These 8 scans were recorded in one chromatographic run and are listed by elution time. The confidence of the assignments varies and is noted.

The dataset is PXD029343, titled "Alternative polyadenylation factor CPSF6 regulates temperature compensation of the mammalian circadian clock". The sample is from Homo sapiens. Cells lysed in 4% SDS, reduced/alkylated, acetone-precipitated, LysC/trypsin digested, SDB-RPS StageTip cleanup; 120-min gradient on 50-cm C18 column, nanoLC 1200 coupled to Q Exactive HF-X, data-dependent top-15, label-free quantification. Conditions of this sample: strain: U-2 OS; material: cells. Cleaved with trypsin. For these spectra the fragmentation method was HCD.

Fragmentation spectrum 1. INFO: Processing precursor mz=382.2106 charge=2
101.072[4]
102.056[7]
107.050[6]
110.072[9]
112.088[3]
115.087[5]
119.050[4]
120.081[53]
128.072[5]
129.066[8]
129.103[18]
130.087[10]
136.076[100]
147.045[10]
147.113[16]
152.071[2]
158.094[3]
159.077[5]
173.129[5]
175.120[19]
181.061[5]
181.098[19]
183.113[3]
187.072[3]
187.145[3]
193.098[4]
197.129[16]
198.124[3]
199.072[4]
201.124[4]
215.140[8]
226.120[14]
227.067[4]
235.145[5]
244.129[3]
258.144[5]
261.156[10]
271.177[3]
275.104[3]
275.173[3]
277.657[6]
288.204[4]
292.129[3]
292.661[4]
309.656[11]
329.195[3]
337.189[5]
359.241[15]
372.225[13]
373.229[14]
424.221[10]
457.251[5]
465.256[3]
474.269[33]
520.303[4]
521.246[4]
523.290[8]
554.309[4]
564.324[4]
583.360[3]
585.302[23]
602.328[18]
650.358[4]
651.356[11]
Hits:
* KDKMGGK [probable]
Modifications: none; Elemental formula: C31H58N10O10S; Bond coverage: 4 of 6; Organism: Homo sapiens
Annotated peaks:
129.103 → y1-H2O
130.087 → y1-NH3
147.113 → y1
226.120 → b2-H2O
244.129 → b2
261.156 → y3
372.225 → b3

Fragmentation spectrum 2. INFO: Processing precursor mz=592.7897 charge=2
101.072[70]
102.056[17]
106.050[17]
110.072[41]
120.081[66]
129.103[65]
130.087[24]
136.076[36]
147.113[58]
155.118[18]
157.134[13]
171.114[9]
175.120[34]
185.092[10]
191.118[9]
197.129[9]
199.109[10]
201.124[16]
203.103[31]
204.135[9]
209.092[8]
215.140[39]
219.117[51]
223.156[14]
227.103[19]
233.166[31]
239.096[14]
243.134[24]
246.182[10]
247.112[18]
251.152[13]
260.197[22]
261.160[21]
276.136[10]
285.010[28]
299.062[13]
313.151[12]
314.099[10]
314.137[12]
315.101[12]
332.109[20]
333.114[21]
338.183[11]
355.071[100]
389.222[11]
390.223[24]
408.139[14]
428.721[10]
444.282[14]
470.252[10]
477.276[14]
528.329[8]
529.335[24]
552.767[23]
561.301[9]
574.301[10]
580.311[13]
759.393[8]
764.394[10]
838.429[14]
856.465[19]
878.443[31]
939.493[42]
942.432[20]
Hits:
* LENTM(ox)ELYR [probable]
Modifications: oxidation on M5; Elemental formula: C50H81N13O18S; Bond coverage: 4 of 8; Organism: Homo sapiens
Annotated peaks:
102.056 → E immonium
136.076 → Y immonium
175.120 → y1
215.140 → a2
243.134 → b2
338.183 → y2
580.311 → y4
764.394 → y6-CH4SO
878.443 → y7-CH4SO
942.432 → y7

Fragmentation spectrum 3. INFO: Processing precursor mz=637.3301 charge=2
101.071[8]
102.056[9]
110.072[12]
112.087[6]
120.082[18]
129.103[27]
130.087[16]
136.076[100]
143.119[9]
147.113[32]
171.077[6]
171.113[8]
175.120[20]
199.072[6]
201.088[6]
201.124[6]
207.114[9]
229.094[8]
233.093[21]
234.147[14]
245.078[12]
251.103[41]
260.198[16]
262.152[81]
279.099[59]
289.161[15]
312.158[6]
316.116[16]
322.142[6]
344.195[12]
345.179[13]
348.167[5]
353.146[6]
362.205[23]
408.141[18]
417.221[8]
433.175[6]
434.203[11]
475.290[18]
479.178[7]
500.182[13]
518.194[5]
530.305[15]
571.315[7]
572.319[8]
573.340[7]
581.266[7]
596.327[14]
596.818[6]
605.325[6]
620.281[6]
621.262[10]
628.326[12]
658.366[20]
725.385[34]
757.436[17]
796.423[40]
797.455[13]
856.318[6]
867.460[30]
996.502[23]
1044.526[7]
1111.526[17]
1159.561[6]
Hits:
* ESLM(ox)SHAIELK [probable]
Modifications: oxidation on M4; Elemental formula: C54H92N14O19S; Bond coverage: 3 of 10; Organism: Homo sapiens
Annotated peaks:
102.056 → a1
110.072 → H immonium
129.103 → y1-H2O
130.087 → y1-NH3
147.113 → y1
199.072 → b2-H2O
260.198 → y2
312.158 → b3-H2O
434.203 → b8-H2O^2
605.325 → p-CH4SO^2
628.326 → p-H2O^2
797.455 → y7
Looks chimeric with: YDEAASYIQSK [z=2] - y2 234.147, b2 279.099, y3 362.205, b3 408.141, y4 475.290, b4 479.178, y6 725.385, y7 796.423, y8 867.460, y9 996.502, y10 1111.526

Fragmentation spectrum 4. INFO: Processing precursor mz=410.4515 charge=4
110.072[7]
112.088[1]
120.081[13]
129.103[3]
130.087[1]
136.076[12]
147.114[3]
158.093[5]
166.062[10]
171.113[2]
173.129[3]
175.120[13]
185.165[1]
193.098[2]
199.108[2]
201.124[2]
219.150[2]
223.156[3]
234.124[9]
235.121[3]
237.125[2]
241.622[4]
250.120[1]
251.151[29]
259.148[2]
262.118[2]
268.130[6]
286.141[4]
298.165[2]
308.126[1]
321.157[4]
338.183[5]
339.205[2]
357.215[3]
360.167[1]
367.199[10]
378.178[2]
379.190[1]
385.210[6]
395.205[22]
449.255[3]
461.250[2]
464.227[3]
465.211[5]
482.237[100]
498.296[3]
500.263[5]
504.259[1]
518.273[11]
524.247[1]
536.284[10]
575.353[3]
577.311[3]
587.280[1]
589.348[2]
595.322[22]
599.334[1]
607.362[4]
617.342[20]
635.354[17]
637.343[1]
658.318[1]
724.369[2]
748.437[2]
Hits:
* FNLTYVSHDGDDKK [uncertain]
Annotated peaks:
110.072 → H immonium
120.081 → F immonium
129.103 → y1-H2O
130.087 → y1-NH3
136.076 → Y immonium
147.114 → y1
234.124 → a2
262.118 → b2

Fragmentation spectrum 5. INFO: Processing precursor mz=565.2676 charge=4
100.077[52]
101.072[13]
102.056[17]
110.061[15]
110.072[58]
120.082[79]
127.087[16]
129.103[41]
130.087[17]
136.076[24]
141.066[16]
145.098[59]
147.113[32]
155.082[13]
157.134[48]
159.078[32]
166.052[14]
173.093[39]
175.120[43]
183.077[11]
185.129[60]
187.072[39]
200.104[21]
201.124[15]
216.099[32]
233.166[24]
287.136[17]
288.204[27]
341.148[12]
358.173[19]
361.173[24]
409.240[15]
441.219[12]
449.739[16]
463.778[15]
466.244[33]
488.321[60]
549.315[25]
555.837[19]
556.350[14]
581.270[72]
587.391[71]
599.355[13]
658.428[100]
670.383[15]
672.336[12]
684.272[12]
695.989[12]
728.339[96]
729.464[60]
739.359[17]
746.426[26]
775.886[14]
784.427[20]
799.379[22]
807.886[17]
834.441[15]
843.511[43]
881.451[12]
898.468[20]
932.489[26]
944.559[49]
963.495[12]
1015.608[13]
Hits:
* ATGEADVHFETHEDAVAAM(ox)LK [probable]
Modifications: oxidation on M19; Elemental formula: C96H148N26O35S; Bond coverage: 7 of 20; Organism: Homo sapiens
Annotated peaks:
102.056 → E immonium
110.072 → H immonium
120.082 → F immonium
129.103 → y1-H2O
130.087 → y1-NH3
145.098 → a2
147.113 → y1
155.082 → b2-H2O
173.093 → b2
341.148 → b4-H2O
549.315 → y5
695.989 → y19^3
739.359 → y13^2
775.886 → y14-CH4SO^2
799.379 → y14-NH3^2
807.886 → y14^2
834.441 → y8
963.495 → y9
Looks chimeric with: LATNAAVTVLR [z=2] - y1 175.120, b2 185.129, y2 288.204, y4 488.321, y5 587.391, y6 658.428, y7 729.464, y8 843.511, y9 944.559

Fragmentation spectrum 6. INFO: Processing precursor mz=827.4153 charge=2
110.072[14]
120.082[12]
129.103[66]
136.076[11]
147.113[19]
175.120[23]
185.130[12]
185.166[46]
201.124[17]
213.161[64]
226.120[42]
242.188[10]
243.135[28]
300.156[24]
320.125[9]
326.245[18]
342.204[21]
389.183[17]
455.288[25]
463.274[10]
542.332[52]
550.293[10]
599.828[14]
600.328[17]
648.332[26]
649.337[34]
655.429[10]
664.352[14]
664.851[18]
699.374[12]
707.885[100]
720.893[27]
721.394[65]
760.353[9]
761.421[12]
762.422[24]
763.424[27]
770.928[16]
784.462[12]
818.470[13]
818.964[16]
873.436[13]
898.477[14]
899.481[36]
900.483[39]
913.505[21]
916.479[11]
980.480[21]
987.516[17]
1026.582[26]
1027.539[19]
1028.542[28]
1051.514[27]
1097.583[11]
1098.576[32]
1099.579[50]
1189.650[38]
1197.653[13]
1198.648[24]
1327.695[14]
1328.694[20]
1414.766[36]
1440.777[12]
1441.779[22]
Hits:
* LADFGVAGQLTDTM(ox)AK [probable]
Modifications: oxidation on M14; Elemental formula: C71H116N18O25S; Bond coverage: 5 of 15
Annotated peaks:
120.082 → F immonium
129.103 → y1-H2O
147.113 → y1
185.130 → b2
201.124 → y2-NH3
300.156 → b3
916.479 → y9-CH4SO
980.480 → y9
987.516 → y10-CH4SO
1051.514 → y10
Looks chimeric with: LVLEVAQHLGESTVR [z=2] - y1 175.120, b2 213.161, b3 326.245, b4 455.288, y6 648.332, y7 761.421, y8 898.477

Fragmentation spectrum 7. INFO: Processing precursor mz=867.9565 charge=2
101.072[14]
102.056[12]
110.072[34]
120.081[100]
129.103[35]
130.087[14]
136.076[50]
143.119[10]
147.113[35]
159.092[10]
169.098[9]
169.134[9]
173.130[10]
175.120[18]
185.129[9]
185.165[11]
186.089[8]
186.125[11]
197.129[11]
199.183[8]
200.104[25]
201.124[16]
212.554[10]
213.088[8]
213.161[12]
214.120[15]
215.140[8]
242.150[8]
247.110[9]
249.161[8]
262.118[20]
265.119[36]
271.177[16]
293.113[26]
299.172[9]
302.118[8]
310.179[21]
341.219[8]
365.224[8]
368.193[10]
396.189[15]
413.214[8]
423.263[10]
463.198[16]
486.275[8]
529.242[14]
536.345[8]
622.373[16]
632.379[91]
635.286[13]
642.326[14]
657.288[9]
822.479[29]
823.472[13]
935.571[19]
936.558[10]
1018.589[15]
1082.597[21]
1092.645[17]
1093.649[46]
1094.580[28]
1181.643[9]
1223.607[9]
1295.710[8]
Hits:
* EYFNVM(ox)LGTQLLYK [probable]
Modifications: oxidation on M6; Elemental formula: C81H123N17O23S; Bond coverage: 9 of 13
Annotated peaks:
101.072 → Q immonium
102.056 → a1
120.081 → F immonium
129.103 → y1-H2O
130.087 → y1-NH3
136.076 → Y immonium
147.113 → y1
265.119 → a2
293.113 → b2
310.179 → y2
423.263 → y3
536.345 → y4
635.286 → b5-H2O
822.479 → y7
935.571 → y8
1082.597 → y9
1295.710 → y11

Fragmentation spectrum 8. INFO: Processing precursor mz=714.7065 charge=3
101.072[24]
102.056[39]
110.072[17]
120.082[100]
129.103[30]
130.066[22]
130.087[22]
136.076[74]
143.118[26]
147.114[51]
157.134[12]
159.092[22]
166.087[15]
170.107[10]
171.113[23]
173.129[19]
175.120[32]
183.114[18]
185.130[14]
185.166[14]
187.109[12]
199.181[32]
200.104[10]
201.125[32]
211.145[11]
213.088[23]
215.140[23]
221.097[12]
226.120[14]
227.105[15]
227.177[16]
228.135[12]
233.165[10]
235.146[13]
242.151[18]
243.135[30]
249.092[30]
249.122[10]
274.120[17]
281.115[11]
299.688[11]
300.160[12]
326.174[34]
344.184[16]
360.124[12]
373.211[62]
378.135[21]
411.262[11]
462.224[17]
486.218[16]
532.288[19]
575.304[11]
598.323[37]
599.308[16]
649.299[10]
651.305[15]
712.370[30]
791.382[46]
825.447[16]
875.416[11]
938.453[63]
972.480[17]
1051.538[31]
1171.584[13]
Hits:
* ETLISWLQAQM(ox)LNPQPEK [probable]
Modifications: oxidation on M11; Elemental formula: C95H152N24O30S; Bond coverage: 8 of 17; Organism: Homo sapiens
Annotated peaks:
101.072 → Q immonium
102.056 → a1
129.103 → y1-H2O
130.066 → y2-NH3^2
130.087 → y1-NH3
147.114 → y1
159.092 → W immonium
187.109 → y3^2
213.088 → b2-H2O
326.174 → b3-H2O
344.184 → b3
373.211 → y3
598.323 → y5
712.370 → y6
791.382 → y13-NH3^2
825.447 → y7
972.480 → y8
1171.584 → y10